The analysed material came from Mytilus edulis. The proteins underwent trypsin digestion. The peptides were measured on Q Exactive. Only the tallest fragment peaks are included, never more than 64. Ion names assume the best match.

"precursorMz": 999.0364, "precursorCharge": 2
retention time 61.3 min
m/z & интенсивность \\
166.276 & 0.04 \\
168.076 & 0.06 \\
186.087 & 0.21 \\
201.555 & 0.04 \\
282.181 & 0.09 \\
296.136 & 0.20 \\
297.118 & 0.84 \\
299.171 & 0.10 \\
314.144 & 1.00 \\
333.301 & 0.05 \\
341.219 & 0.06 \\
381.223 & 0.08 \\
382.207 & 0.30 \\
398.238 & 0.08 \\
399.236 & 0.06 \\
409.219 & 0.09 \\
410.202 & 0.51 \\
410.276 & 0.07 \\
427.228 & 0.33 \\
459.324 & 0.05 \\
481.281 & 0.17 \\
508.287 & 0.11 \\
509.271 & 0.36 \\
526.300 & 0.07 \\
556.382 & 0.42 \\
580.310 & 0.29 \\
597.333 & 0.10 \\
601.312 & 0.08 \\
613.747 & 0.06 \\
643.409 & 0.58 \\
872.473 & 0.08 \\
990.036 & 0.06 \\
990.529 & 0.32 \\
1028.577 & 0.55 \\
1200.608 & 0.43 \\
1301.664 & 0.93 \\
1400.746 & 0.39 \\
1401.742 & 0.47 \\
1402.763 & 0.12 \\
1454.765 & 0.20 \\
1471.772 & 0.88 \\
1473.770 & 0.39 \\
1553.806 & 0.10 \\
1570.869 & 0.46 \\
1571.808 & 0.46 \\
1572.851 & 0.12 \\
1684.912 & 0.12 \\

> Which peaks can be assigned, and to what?
459.32 y4
556.38 y5
643.41 y6
872.47 y8
1028.58 y10
1200.61 y12
1301.66 y13
1400.75 y14
1471.77 y15
1570.87 y16
186.09 b2
314.14 b3
427.23 b4
526.30 b5
597.33 b6
1454.77 y15-NH3
1553.81 y16-NH3
168.08 b2-H2O
296.14 b3-H2O
297.12 b3-NH3
409.22 b4-H2O
410.20 b4-NH3
508.29 b5-H2O
509.27 b5-NH3
580.31 b6-NH3
399.24 a4
990.04 prec-H2O²⁺
990.53 prec-NH3²⁺
282.18 PAL internal
299.17 GQI internal
341.22 QIV internal
398.24 GQIV internal
410.28 PALK internal
1401.74 y14 13C

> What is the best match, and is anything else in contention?
QGQIVAVTGDGVNDSPALKK
Est. probability: 99%

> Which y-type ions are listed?
y4, y5, y6, y8, y10, y12, y13, y14, y15 and y16.

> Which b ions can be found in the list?
b2, b3, b4, b5 and b6.